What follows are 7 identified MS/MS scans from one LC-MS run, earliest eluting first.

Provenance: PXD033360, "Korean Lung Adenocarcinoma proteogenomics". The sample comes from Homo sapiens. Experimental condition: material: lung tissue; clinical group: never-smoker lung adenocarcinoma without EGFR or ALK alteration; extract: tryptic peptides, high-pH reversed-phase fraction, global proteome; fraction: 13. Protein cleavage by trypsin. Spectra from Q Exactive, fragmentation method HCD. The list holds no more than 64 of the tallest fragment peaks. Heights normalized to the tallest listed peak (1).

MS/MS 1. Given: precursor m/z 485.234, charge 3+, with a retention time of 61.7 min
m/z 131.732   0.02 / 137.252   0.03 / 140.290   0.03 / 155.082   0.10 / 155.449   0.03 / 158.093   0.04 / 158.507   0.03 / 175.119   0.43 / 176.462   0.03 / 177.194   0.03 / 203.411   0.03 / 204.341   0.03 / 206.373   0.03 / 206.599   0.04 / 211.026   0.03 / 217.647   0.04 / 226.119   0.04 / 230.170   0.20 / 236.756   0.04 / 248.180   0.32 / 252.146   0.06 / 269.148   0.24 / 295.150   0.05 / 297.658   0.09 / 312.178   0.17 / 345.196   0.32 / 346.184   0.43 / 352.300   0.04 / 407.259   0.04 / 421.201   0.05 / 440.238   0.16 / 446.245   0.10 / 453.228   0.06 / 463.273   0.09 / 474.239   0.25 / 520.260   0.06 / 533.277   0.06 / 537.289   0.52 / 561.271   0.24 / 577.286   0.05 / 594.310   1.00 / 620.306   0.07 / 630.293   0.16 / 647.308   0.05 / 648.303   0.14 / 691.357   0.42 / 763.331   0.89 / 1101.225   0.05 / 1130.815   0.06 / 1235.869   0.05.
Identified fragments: PG internal = 155.082; y1-NH3 = 158.093; y1 = 175.119; PQ internal = 226.119; intact tag = 230.170; y4++ = 269.148; y2-NH3 = 295.150; y5++ = 297.658; y2 = 312.178; b1 = 345.196; y6++ = 346.184; y3 = 440.238; a2 = 446.245; b2 = 474.239; y4-NH3 = 520.260; a3 = 533.277; y4 = 537.289; b3 = 561.271; y5-NH3 = 577.286; y5 = 594.310; a4 = 620.306; b4-H2O = 630.293; b4 = 648.303; y6 = 691.357; b5 = 763.331
Ranked matches:
#1 [+229.1629]-DESSDPGPQHR (confidence 99%)
Modifications: a TMT 6/10/11-plex tag on the N-terminus
Intensity explained: 83%
Protein match: Transmembrane prolyl 4-hydroxylase (P4HTM, Q9NXG6)
Precursor neutral mass: 1452.680 Da

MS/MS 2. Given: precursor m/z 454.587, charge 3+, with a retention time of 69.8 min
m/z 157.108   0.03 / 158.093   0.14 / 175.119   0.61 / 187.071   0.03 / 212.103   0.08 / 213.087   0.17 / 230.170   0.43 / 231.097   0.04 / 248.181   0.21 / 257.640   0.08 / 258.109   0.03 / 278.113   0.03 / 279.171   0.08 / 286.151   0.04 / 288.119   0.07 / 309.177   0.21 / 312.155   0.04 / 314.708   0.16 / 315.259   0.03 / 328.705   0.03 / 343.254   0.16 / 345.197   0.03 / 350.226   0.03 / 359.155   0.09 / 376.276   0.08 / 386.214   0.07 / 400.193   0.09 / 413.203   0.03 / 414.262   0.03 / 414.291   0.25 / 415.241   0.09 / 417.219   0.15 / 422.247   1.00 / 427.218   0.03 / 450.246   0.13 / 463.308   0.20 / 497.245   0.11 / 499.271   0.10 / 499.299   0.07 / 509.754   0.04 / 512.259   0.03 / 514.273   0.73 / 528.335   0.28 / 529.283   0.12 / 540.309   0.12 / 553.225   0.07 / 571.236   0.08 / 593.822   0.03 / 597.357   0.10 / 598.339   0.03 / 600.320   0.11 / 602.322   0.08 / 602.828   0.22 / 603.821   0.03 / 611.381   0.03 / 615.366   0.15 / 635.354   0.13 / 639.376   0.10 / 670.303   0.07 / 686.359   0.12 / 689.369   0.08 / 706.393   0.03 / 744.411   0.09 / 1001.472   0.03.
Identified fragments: y1-H2O = 157.108; y1-NH3 = 158.093; y1 = 175.119; intact tag = 230.170; SEA internal = 288.119; y5++ = 309.177; a1 = 315.259; b1 = 343.254; b2 = 414.291; y3-NH3 = 415.241; y7++ = 417.219; y9++ = 509.754; b3 = 528.335; y4-NH3 = 529.283; b9++ = 593.822; b4-H2O = 597.357; b4-NH3 = 598.339; y5-NH3 = 600.320; b4 = 615.366; b5 = 744.411; y9-NH3 = 1001.472
Ranked matches:
#1 [+229.1629]-LANSEANTRR at M+1 (confidence 99%)
Modifications: a TMT 6/10/11-plex tag on the N-terminus
Intensity explained: 38%
Protein match: Pleckstrin homology domain-containing family F member 2 (PLEKHF2, Q9H8W4)
Precursor neutral mass: 1360.739 Da (M+1 peak)

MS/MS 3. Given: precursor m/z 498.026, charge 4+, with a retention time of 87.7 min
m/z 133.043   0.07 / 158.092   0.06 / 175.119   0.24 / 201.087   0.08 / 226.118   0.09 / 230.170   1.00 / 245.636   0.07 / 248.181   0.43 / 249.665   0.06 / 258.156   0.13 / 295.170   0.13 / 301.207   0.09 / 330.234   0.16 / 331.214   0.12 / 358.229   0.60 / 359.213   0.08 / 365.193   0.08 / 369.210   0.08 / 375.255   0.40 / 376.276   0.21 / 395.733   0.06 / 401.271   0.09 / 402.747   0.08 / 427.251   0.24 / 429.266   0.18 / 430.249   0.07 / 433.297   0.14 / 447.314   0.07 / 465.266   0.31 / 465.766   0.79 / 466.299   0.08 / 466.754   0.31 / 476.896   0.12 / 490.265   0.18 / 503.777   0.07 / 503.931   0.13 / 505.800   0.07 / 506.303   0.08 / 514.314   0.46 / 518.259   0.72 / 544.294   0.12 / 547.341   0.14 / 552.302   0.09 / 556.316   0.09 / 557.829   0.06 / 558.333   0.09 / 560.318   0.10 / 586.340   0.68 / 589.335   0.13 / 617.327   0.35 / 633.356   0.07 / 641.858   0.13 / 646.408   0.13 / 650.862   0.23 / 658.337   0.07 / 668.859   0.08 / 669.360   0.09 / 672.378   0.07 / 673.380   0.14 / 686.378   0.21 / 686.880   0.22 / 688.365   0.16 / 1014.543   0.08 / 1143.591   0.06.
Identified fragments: immonium C(cam) = 133.043; AE internal = 201.087; PQ internal = 226.118; intact tag = 230.170; a1 = 330.234; b1 = 358.229; y1 = 376.276; y2 = 433.297; a2 = 490.265; y7-NH3++ = 505.800; y7-NH3++ isotope = 506.303; y7++ = 514.314; b2 = 518.259; y13+++ = 544.294; y3 = 547.341; y8++ = 557.829; y8++ isotope = 558.333; y9++ = 586.340; a3 = 589.335; b3 = 617.327; y10-H2O++ = 641.858; y4 = 646.408; y10++ = 650.862; y11++ = 686.378; y11++ isotope = 686.880; b4 = 688.365
Ranked matches:
#1 [+229.1629]-QC[+57.0215]VAEGSPQRVNGK[+229.1629] at M+1 (confidence 99%)
Modifications: a TMT 6/10/11-plex tag on the N-terminus, carbamidomethylation on C2 and a TMT 6/10/11-plex tag on K14
Intensity explained: 54%
Protein match: Nidogen-1 (NID1, P14543)
Precursor neutral mass: 1988.075 Da (M+1 peak)

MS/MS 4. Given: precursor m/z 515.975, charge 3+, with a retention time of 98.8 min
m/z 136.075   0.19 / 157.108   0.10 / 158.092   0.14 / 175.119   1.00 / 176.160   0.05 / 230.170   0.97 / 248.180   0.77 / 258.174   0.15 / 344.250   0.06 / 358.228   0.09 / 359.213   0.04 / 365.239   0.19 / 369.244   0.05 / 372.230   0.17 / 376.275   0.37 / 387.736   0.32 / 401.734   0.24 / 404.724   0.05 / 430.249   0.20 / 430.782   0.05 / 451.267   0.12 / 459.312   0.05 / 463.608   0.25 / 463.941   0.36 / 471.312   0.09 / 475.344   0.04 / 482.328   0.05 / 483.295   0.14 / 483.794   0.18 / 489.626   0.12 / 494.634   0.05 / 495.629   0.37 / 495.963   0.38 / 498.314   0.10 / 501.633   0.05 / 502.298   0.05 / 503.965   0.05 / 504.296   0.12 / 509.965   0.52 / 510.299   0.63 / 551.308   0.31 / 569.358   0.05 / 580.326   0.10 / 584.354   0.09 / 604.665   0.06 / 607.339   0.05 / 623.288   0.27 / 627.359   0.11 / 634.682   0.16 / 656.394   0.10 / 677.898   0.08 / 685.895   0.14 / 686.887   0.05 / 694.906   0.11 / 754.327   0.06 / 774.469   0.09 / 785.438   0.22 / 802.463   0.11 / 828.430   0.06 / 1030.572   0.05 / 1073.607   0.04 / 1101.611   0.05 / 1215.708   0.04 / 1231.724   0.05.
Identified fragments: y1-H2O = 157.108; y1-NH3 = 158.092; y1 = 175.119; intact tag = 230.170; y4++ = 258.174; y6++ = 372.230; b5++ = 401.734; b6++ = 451.267; b2-NH3 = 482.328; y4-NH3 = 498.314; p-NH3+++ = 509.965; p-NH3+++ isotope = 510.299; b8++ = 551.308; b3-NH3 = 569.358; y10++ = 580.326; y5-NH3 = 627.359; b4-NH3 = 656.394; b10++ = 685.895; a5 = 774.469; b5-NH3 = 785.438; b5 = 802.463; b7 = 1030.572; b8 = 1101.611
Ranked matches:
#1 [+229.1629]-RLSSEVEALRR at M+1 (confidence 99%)
Modifications: a TMT 6/10/11-plex tag on the N-terminus
Intensity explained: 49%
Protein match: Desmoplakin (DSP, P15924)
Precursor neutral mass: 1544.903 Da (M+1 peak)

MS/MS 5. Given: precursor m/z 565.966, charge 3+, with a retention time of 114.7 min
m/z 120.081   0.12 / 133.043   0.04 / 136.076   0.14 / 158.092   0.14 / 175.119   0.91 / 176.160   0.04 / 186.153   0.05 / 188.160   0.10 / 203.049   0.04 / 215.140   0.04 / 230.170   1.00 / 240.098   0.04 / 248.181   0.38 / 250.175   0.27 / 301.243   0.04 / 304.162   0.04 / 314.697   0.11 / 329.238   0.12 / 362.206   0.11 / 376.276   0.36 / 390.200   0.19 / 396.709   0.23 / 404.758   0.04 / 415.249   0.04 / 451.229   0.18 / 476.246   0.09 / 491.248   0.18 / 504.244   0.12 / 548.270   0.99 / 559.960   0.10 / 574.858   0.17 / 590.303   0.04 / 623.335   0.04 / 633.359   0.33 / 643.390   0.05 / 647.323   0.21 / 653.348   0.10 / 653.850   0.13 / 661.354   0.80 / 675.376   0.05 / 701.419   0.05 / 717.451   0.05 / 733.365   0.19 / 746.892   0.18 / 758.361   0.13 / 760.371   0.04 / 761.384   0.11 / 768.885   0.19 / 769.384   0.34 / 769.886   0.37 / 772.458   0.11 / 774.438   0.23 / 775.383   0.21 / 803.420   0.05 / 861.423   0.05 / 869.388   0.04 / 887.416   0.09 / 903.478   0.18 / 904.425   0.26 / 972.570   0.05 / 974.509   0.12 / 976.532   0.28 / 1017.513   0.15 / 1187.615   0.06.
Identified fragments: immonium F = 120.081; immonium C(cam) = 133.043; y1-NH3 = 158.092; y1 = 175.119; intact tag = 230.170; y2 = 304.162; a1 = 362.206; b1 = 390.200; y6++ = 396.709; y3 = 451.229; b2 = 491.248; b3 = 548.270; p-NH3+++ = 559.960; y4-NH3 = 590.303; a4 = 633.359; y5-NH3 = 647.323; y11++ = 653.348; y11++ isotope = 653.850; b4 = 661.354; b5 = 774.438; y6-NH3 = 775.383; b6 = 903.478; y7-NH3 = 904.425; y8-NH3 = 1017.513; y10-NH3 = 1187.615
Ranked matches:
#1 [+229.1629]-C[+57.0215]TGILEQGRFER at M+1 (confidence 99%)
Modifications: a TMT 6/10/11-plex tag on the N-terminus and carbamidomethylation on C1
Intensity explained: 59%
Protein match: Cytospin-B (SPECC1, Q5M775)
Precursor neutral mass: 1694.876 Da (M+1 peak)

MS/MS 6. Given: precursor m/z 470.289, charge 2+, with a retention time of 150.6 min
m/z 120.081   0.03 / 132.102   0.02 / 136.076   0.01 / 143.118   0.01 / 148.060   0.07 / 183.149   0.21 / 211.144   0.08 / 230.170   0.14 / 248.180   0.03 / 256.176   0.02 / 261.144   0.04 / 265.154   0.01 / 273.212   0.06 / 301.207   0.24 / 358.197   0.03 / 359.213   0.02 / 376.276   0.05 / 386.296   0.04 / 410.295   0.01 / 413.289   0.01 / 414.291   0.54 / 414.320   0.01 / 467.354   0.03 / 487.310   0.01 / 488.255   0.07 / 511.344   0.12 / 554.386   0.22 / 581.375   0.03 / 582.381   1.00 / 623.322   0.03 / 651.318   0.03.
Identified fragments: y1 = 148.060; LP-CO internal = 183.149; LP internal = 211.144; intact tag = 230.170; y2 = 261.144; a1 = 273.212; b1 = 301.207; y3 = 358.197; a2 = 386.296; b2 = 414.291; b3 = 511.344; a4 = 554.386; b4 = 582.381
Ranked matches:
#1 [+229.1629]-ALPAPIE (confidence 99%)
Modifications: a TMT 6/10/11-plex tag on the N-terminus
Intensity explained: 87%
Precursor neutral mass: 938.563 Da

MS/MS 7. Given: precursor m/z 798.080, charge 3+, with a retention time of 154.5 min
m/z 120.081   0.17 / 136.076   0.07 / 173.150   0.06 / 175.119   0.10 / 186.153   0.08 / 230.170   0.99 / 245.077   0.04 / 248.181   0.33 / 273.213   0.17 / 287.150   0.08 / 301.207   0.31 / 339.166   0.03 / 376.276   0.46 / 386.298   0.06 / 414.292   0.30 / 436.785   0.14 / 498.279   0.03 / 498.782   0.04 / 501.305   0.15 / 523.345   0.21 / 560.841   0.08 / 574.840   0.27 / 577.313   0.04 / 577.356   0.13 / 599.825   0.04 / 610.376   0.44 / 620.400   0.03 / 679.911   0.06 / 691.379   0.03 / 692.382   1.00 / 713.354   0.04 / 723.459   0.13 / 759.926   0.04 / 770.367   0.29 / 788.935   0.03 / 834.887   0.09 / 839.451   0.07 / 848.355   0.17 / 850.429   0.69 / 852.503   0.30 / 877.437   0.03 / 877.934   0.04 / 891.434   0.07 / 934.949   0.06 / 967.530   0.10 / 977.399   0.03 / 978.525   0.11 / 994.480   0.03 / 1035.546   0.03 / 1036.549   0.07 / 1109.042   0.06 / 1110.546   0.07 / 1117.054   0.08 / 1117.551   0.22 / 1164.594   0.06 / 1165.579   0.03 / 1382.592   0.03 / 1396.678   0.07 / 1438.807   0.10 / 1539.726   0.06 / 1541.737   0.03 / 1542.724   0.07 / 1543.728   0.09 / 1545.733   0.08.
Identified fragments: immonium F = 120.081; immonium Y = 136.076; intact tag = 230.170; ED internal = 245.077; a1 = 273.213; b1 = 301.207; y1 = 376.276; a2 = 386.298; b2 = 414.292; b6++ = 498.279; b6++ isotope = 498.782; y2 = 523.345; b3 = 577.356; y3 = 610.376; b4 = 692.382; y4 = 723.459; b11++ = 770.367; b12++ = 834.887; b5 = 839.451; y12++ = 850.429; y5 = 852.503; b13++ = 891.434; b14++ = 934.949; y6 = 967.530; b6-NH3 = 978.525; b7-NH3 = 1035.546; b7-NH3 isotope = 1036.549; b8-NH3 = 1164.594; y10 = 1396.678; b11 = 1539.726
Ranked matches:
#1 [+229.1629]-ALYDFRGENEDELSFK[+229.1629] at M+1 (confidence 99%)
Modifications: a TMT 6/10/11-plex tag on the N-terminus and a TMT 6/10/11-plex tag on K16
Intensity explained: 70%
Protein match: SH3 domain-containing protein 19 (SH3D19, Q5HYK7)
Precursor neutral mass: 2391.218 Da (M+1 peak)